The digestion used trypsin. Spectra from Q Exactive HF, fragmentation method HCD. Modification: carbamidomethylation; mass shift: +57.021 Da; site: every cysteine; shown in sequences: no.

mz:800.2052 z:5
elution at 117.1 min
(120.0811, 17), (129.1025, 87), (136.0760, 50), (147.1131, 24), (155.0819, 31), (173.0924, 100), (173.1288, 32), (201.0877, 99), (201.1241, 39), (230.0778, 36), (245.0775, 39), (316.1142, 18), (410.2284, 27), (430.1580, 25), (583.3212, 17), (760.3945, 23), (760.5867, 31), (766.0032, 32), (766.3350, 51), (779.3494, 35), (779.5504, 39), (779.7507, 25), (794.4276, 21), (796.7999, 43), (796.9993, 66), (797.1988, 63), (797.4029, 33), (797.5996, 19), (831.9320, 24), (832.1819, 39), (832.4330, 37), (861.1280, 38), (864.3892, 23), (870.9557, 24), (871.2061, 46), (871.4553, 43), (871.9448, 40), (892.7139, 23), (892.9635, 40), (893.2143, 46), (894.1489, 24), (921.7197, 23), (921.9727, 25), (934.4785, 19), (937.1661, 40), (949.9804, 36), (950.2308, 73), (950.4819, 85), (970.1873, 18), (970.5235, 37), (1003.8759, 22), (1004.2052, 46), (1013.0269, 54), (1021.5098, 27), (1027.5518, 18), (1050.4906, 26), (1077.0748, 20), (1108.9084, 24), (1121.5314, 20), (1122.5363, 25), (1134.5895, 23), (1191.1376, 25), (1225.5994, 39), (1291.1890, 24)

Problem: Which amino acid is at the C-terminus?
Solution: K (lysine).

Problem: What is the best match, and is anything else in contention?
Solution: AENDSGVDEATVEVTVLDKPGKPEGPLEVSDVHAEHVK
Estimated confidence: confident

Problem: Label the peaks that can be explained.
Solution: 173.0924 (a2); 201.0877 (b2); 129.1025 (y1-H2O); 796.9993 (precursor-NH3^5 isotope); 797.1988 (precursor-NH3^5 2nd isotope); 1013.0269 (y19++); 1004.2052 (y28+++ isotope); 796.7999 (precursor-NH3^5); 871.9448 (y16++); 937.1661 (y26+++); 861.1280 (y24+++); 970.5235 (y27+++ isotope); 797.4029 (precursor-NH3^5 3rd isotope); 1021.5098 (y9); 410.2284 (y7++); 1191.1376 (y22++); 430.1580 (b4); 1291.1890 (y24++); 147.1131 (y1); 894.1489 (y25+++); 1108.9084 (y31+++); 1134.5895 (y21++); 1003.8759 (y28+++); 794.4276 (y22+++); 1077.0748 (y20++); 934.4785 (y8); 970.1873 (y27+++); 1027.5518 (y29+++); 316.1142 (int. DEA); 583.3212 (y5)

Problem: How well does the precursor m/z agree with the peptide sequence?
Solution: Computed m/z 800.1993, giving +7.4 ppm error.